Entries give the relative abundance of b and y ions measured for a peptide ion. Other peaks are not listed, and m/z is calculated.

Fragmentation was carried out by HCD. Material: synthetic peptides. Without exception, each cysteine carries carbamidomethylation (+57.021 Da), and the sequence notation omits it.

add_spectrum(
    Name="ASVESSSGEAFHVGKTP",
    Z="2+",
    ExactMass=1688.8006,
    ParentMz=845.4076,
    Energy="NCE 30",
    productMz=np.array([116.071, 159.076, 217.118, 258.145, 387.187, 402.235, 474.219, 501.303, 638.362, 648.284, 652.318, 716.839, 737.352, 766.373, 785.430, 787.876, 809.889, 856.468, 905.385, 1042.532, 1129.564, 1189.512, 1216.596, 1288.580, 1303.628, 1432.670, 1473.697]),
    height=np.array([19, 19, 44, 17, 36, 33, 17, 18, 43, 8, 9, 21, 11, 22, 14, 100, 13, 18, 10, 37, 35, 31, 52, 38, 70, 33, 19]),
    ion=["y1+", "b2+", "y2+", "b3+", "b4+", "y4+", "b5+", "y5+", "y6+", "b7+", "y13++", "y14++", "b15++", "y15++", "y7+", "b16++", "y16++", "y8+", "b10+", "y10+", "y11+", "b12+", "y12+", "b13+", "y13+", "y14+", "b15+"]
)

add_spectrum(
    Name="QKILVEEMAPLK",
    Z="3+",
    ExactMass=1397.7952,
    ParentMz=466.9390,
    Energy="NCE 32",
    productMz=np.array([147.113, 179.128, 214.647, 257.161, 260.197, 280.167, 356.224, 357.250, 370.245, 428.287, 483.329, 559.327, 582.397, 688.370, 711.440, 817.412, 840.483, 916.481, 1029.565]),
    height=np.array([24, 2, 1, 2, 12, 1, 2, 100, 9, 41, 10, 33, 4, 31, 1, 31, 4, 5, 3]),
    ion=["y1+", "y3++", "y4++", "b2+", "y2+", "y5++", "b6++", "y3+", "b3+", "y4+", "b4+", "y5+", "b5+", "y6+", "b6+", "y7+", "b7+", "y8+", "y9+"]
)

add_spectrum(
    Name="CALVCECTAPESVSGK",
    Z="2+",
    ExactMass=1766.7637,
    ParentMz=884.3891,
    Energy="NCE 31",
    productMz=np.array([147.113, 204.134, 232.075, 291.166, 345.159, 390.235, 444.228, 477.267, 662.779, 703.362, 712.313, 733.301, 774.399, 875.447, 1035.478, 1164.520, 1324.551, 1423.619]),
    height=np.array([4, 4, 44, 20, 100, 3, 12, 11, 4, 59, 3, 12, 18, 16, 21, 17, 50, 17]),
    ion=["y1+", "y2+", "b2+", "y3+", "b3+", "y4+", "b4+", "y5+", "y12++", "y7+", "y13++", "b6+", "y8+", "y9+", "y10+", "y11+", "y12+", "y13+"]
)

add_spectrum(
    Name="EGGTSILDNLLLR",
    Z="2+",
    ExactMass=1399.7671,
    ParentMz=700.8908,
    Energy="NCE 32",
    productMz=np.array([175.119, 187.071, 244.093, 288.203, 345.140, 401.287, 432.173, 514.371, 545.257, 628.414, 743.441, 856.525, 969.609, 1056.641, 1157.689, 1214.710, 1271.732]),
    height=np.array([17, 2, 4, 15, 4, 11, 3, 5, 2, 28, 52, 100, 29, 32, 4, 3, 1]),
    ion=["y1+", "b2+", "b3+", "y2+", "b4+", "y3+", "b5+", "y4+", "b6+", "y5+", "y6+", "y7+", "y8+", "y9+", "y10+", "y11+", "y12+"]
)

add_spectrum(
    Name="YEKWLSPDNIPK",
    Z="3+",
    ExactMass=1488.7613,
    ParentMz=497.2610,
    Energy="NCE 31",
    productMz=np.array([147.113, 244.166, 293.113, 342.190, 357.250, 360.689, 385.706, 404.205, 421.208, 471.293, 586.320, 599.335, 607.287, 663.856, 672.335, 683.372, 720.372, 770.404, 807.404, 883.488, 1069.568, 1133.526]),
    height=np.array([8, 67, 19, 81, 5, 2, 8, 7, 7, 16, 24, 11, 17, 2, 1, 100, 12, 26, 8, 8, 7, 2]),
    ion=["y1+", "y2+", "b2+", "y6++", "y3+", "b5++", "y7++", "b6++", "b3+", "y4+", "y5+", "y10++", "b4+", "y11++", "b11++", "y6+", "b5+", "y7+", "b6+", "y8+", "y9+", "b9+"]
)

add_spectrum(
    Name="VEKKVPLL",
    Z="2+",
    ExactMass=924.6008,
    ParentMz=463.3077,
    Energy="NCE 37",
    productMz=np.array([132.102, 229.118, 245.186, 292.692, 341.218, 342.239, 349.252, 357.213, 397.760, 413.773, 441.307, 485.308, 569.402, 584.377, 681.429, 697.497, 794.513, 826.540]),
    height=np.array([46, 47, 33, 4, 21, 92, 3, 18, 6, 2, 21, 100, 10, 69, 7, 26, 4, 6]),
    ion=["y1+", "b2+", "y2+", "b5++", "b6++", "y3+", "y6++", "b3+", "b7++", "y7++", "y4+", "b4+", "y5+", "b5+", "b6+", "y6+", "b7+", "y7+"]
)

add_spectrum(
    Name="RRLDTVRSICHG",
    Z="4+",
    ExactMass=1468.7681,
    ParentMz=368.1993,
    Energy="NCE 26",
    productMz=np.array([157.108, 213.098, 213.650, 271.164, 299.851, 321.688, 328.861, 365.177, 366.556, 371.222, 373.129, 414.711, 419.900, 438.563, 465.235, 465.586, 486.213, 522.748, 541.320, 549.331, 573.245, 579.290, 629.346]),
    height=np.array([7, 19, 2, 72, 16, 8, 9, 2, 16, 12, 19, 9, 100, 3, 52, 7, 4, 10, 4, 3, 9, 3, 2]),
    ion=["b2++", "y2+", "b3++", "b4++", "b7+++", "b5++", "b8+++", "y6++", "b9+++", "b6++", "y3+", "y7++", "b10+++", "y11+++", "y8++", "b11+++", "y4+", "y9++", "b4+", "b9++", "y5+", "y10++", "b10++"]
)

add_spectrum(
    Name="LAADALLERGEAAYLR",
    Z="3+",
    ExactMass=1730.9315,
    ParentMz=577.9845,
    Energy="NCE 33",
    productMz=np.array([175.119, 185.128, 256.166, 288.203, 371.193, 442.230, 451.266, 468.257, 522.303, 532.778, 555.314, 589.320, 593.341, 645.862, 681.380, 722.383, 738.894, 774.412, 779.405, 779.417, 809.931, 935.506, 1444.743]),
    height=np.array([9, 38, 3, 1, 5, 2, 1, 6, 1, 5, 1, 16, 4, 16, 45, 1, 30, 100, 4, 4, 53, 1, 1]),
    ion=["y1+", "b2+", "b3+", "y2+", "b4+", "b5+", "y3+", "y8++", "y4+", "y9++", "b6+", "y10++", "y5+", "y11++", "y12++", "y6+", "y13++", "y14++", "y7+", "b15++", "y15++", "y8+", "b14+"]
)

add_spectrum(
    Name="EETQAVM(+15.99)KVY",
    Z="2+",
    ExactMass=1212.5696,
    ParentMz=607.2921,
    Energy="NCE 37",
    productMz=np.array([182.081, 259.092, 281.150, 328.178, 360.140, 409.245, 488.199, 556.280, 559.236, 655.348, 658.304, 726.385, 805.340, 854.444, 955.492, 1032.503]),
    height=np.array([100, 98, 18, 7, 10, 67, 9, 49, 34, 24, 18, 29, 5, 6, 7, 5]),
    ion=["y1+", "b2+", "y2+", "y5++", "b3+", "y3+", "b4+", "y4+", "b5+", "y5+", "b6+", "y6+", "b7+", "y7+", "y8+", "b9+"]
)

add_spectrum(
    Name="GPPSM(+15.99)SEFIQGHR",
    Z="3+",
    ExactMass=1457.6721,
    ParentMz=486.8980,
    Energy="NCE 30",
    productMz=np.array([155.081, 175.119, 249.133, 305.675, 312.178, 369.199, 379.209, 497.258, 560.764, 604.280, 610.342, 652.806, 702.276, 757.410, 849.345, 886.453, 973.485, 1120.520, 1207.552]),
    height=np.array([36, 18, 2, 3, 2, 34, 2, 53, 10, 16, 25, 100, 8, 26, 8, 10, 24, 5, 6]),
    ion=["b2+", "y1+", "y4++", "y5++", "y2+", "y3+", "y6++", "y4+", "y9++", "y10++", "y5+", "y11++", "b7+", "y6+", "b8+", "y7+", "y8+", "y9+", "y10+"]
)

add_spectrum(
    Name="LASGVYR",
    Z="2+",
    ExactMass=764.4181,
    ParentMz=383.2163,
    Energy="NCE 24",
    productMz=np.array([175.119, 185.128, 272.160, 291.156, 338.182, 437.251, 494.272, 581.304, 652.341]),
    height=np.array([2, 24, 2, 3, 4, 3, 11, 100, 36]),
    ion=["y1+", "b2+", "b3+", "y5++", "y2+", "y3+", "y4+", "y5+", "y6+"]
)

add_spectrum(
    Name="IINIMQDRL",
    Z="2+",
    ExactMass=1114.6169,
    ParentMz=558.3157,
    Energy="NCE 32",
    productMz=np.array([132.102, 227.175, 288.203, 341.218, 403.230, 454.302, 531.289, 662.329, 775.413, 889.456, 1002.540]),
    height=np.array([2, 17, 8, 20, 3, 1, 14, 46, 23, 100, 13]),
    ion=["y1+", "b2+", "y2+", "b3+", "y3+", "b4+", "y4+", "y5+", "y6+", "y7+", "y8+"]
)